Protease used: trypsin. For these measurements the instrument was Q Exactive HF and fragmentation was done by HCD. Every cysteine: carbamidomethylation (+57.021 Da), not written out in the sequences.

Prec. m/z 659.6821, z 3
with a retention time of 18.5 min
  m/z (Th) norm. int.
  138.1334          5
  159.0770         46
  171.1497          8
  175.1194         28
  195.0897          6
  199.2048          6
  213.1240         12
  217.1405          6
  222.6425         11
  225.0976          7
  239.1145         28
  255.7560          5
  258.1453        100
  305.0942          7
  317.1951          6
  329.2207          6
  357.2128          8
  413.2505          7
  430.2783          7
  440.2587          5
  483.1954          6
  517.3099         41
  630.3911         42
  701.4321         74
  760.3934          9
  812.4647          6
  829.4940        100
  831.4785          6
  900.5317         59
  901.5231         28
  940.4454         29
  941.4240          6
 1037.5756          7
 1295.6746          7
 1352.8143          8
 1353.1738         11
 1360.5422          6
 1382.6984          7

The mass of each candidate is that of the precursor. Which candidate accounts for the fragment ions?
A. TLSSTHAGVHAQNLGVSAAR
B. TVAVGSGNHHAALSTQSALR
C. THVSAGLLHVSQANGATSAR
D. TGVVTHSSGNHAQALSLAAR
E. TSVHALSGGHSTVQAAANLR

TGVVTHSSGNHAQALSLAAR, listed as D. Matched ions (b and y): 2 for A, 1 for B, 2 for C, 16 for D and 1 for E.

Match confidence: 0.99
Explained peaks:
ion	m/z
y1	175.1194
y3	317.1951
y4	430.2783
y5	517.3099
y6	630.3911
y7	701.4321
y8	829.4940
y9	900.5317
y10	1037.5756
y13	1295.6746
y14	1382.6984
y15++	760.3934
b2	159.0770
b3	258.1453
b4	357.2128
b10	940.4454
y4-NH3	413.2505
y8-NH3	812.4647
b5-H2O	440.2587
a4	329.2207
internal HS	225.0976
internal TH	239.1145